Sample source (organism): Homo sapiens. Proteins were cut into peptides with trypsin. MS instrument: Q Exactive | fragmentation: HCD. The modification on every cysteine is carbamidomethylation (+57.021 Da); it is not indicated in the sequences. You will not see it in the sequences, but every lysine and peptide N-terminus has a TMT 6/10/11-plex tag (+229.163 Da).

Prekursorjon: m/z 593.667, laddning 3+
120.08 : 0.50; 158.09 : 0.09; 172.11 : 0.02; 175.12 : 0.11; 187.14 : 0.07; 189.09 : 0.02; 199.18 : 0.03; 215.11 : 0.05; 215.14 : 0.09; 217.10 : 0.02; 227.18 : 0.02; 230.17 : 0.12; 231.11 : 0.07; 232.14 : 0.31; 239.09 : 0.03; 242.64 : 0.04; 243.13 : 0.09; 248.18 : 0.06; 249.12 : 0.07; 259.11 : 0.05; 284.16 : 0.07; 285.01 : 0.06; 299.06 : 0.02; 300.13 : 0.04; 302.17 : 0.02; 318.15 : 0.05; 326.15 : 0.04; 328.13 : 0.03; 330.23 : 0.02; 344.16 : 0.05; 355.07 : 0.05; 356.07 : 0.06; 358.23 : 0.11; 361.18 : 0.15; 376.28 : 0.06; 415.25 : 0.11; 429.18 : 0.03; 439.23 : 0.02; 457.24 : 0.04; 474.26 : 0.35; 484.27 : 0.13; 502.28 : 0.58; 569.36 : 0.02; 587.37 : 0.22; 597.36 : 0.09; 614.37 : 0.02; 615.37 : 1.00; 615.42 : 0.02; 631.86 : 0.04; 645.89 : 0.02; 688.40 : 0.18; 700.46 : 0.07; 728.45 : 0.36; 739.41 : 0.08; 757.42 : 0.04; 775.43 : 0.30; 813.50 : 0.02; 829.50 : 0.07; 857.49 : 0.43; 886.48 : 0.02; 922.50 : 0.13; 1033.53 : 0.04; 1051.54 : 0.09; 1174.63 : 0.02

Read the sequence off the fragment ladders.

The precursor, m/z 593.667 with charge state 3+, has neutral mass 1777.979 Da.

Reading from the C-terminal end, the y series starts at water plus a proton (19.018):
y1 175.12: +156.10 = R
y2 232.14: +57.02 = G
y3 361.18: +129.04 = E
y4 474.26: +113.08 = L/I
y6 688.40: +214.14 = a gap that fits L/I + T (order open)
y7 775.43: +87.03 = S
y8 922.50: +147.07 = F
y9 1051.54: +129.04 = E
Last y ion to MH+: 727.45 = residues not identified by this step

Start at 1.007 (a proton) and follow the b series from the N-terminus:
b1 358.23: +357.22 = Q with the terminal +229.16
b2 415.25: +57.02 = G
b3 502.28: +87.03 = S
b4 615.37: +113.09 = L/I
b5 728.45: +113.08 = L/I
b6 857.49: +129.04 = E

From these steps alone: QGSLLEFS(214.14 Da)LEGR. L = Leu or Ile.

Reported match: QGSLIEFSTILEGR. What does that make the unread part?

The gap of 214.14 is TI, calculated 214.132.
Total: 1777.978 Da calculated, 1777.979 Da from the precursor.

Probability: 0.99
Matched peaks: 175.12 y1, 232.14 y2, 361.18 y3, 474.26 y4, 688.40 y6, 775.43 y7, 922.50 y8, 1051.54 y9, 358.23 b1, 415.25 b2, 502.28 b3, 615.37 b4, 728.45 b5, 857.49 b6, 158.09 y1-NH3, 215.11 y2-NH3, 344.16 y3-NH3, 457.24 y4-NH3, 757.42 y7-H2O, 1033.53 y9-H2O, 484.27 b3-H2O, 597.36 b4-H2O, 1174.63 b9-H2O, 330.23 a1, 587.37 a4, 700.46 a5, 829.50 a6, 187.14 internal TI-CO, 189.09 internal ST, 199.18 internal LI-CO, 215.14 internal TI, 227.18 internal LI, 243.13 internal IE, 284.16 internal STI-H2O, 302.17 internal STI, 120.08 imm(F), 230.17 tag ion